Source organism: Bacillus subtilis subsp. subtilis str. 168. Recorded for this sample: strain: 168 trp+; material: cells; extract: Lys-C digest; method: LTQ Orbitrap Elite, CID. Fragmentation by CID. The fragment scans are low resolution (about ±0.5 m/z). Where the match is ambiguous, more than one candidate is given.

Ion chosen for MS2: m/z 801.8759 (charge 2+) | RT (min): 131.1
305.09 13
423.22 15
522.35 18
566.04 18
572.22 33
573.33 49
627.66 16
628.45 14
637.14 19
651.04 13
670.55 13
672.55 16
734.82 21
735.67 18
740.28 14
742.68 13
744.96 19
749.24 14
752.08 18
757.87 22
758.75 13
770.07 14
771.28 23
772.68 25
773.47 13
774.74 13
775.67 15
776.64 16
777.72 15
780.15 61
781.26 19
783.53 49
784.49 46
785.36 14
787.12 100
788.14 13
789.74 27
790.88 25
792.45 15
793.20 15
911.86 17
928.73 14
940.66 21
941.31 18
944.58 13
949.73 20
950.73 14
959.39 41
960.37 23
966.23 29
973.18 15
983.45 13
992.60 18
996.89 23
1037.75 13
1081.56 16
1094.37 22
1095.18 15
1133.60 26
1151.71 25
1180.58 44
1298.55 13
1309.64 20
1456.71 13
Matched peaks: -
Proposed peptide: not identified
Measured neutral mass: 1601.737 Da